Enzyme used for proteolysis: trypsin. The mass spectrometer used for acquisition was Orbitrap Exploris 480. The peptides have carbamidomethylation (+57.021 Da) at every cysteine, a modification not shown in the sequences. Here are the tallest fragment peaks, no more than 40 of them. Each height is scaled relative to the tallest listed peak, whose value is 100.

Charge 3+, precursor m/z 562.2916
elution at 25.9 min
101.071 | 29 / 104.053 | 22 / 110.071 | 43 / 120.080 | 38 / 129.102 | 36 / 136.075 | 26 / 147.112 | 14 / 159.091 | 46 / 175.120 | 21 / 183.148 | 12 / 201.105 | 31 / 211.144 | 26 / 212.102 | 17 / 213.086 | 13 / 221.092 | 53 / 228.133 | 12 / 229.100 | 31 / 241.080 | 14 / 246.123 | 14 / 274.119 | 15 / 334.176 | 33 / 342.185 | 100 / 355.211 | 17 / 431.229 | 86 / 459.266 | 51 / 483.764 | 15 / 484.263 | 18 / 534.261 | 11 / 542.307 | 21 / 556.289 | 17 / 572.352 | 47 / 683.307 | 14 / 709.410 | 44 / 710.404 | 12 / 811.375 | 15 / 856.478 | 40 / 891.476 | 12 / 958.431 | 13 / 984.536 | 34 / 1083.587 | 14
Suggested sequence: QEASWVQFHLGINR
ID confidence: 99%
Modified residues: none | Calculated monoisotopic mass: 1683.8481 Da | Precursor error: +2.9 ppm | Explained intensity: 50% | Cleavages seen: 7 of 13 | Measured neutral mass: 1683.853 Da
What each peak is: 101.071 a1 | 110.071 imm. H | 120.080 imm. F | 159.091 imm. W | 175.120 y1 | 228.133 int(VQ) | 241.080 b2-NH3 | 246.123 int(SW-CO) | 274.119 int(SW) | 355.211 y6++ | 459.266 y4 | 484.263 y8-NH3++ | 542.307 y9++ | 556.289 precursor-H2O+++ | 572.352 y5 | 683.307 b6-H2O | 709.410 y6 | 811.375 b7-H2O | 856.478 y7 | 958.431 b8-H2O | 984.536 y8